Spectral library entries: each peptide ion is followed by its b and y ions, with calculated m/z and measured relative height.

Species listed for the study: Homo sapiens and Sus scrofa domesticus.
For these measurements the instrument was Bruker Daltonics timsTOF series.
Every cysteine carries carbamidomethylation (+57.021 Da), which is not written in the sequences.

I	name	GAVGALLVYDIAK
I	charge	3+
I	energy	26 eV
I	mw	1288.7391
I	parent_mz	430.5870
Peak m/z,Relative intensity,ion
285.156,71,b_4
331.234,49,y_3
446.261,56,y_4
469.277,80,b_6
609.324,100,y_5
708.393,33,y_6

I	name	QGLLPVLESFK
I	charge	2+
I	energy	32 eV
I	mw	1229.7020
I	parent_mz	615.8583
Peak m/z,Relative intensity,ion
294.181,86,y_2
299.171,93,b_3
381.213,52,y_3
412.255,91,b_4
509.308,11,b_5
510.256,81,y_4
623.340,67,y_5
722.408,70,y_6
819.461,100,y_7
932.545,58,y_8
1045.629,21,y_9
1102.651,54,y_10

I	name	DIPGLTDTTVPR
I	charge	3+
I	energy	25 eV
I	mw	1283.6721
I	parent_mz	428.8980
Peak m/z,Relative intensity,ion
272.172,55,y_2
371.240,22,y_3
395.209,42,y_7(2+)
472.288,100,y_4
528.788,83,y_10(2+)
573.336,65,y_5
688.362,55,y_6
789.410,71,y_7
959.516,67,y_9

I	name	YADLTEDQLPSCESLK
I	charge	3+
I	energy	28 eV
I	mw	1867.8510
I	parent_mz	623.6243
Peak m/z,Relative intensity,ion
350.135,18,b_3
410.697,96,y_7(2+)
476.271,57,y_4
564.266,54,b_5
636.302,68,y_5
693.309,31,b_6
723.334,62,y_6
808.336,75,b_7
817.883,8,y_14(2+)
820.387,100,y_7
933.471,20,y_8
936.395,58,b_8
1049.479,40,b_9

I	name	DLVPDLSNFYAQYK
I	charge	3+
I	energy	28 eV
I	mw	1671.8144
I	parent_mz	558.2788
Peak m/z,Relative intensity,ion
310.176,52,y_2
328.187,25,b_3
438.235,33,y_3
509.272,37,y_4
540.266,16,b_5
672.335,100,y_5
673.325,38,y_11(2+)
819.404,21,y_6
1001.494,26,b_9
1133.563,6,y_9

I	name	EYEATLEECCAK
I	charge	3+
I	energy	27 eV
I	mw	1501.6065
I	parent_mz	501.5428
Peak m/z,Relative intensity,ion
269.609,13,y_4(2+)
293.113,29,b_2
378.181,34,y_3
422.156,31,b_3
455.194,18,y_7(2+)
493.193,16,b_4
538.211,39,y_4
541.236,15,y_9(2+)
594.241,30,b_5
667.254,100,y_5
687.289,12,y_11(2+)
707.325,13,b_6
796.296,45,y_6
836.367,10,b_7
909.380,29,y_7
1010.428,5,y_8

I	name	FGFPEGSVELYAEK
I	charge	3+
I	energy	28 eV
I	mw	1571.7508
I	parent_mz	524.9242
Peak m/z,Relative intensity,ion
276.155,100,y_2
347.193,61,y_3
449.218,38,b_4
510.256,50,y_4
578.261,52,b_5
611.304,62,y_11(2+)
623.340,22,y_5
635.282,39,b_6
722.314,45,b_7
752.383,38,y_6
851.451,33,y_7
950.425,49,b_9
995.504,22,y_9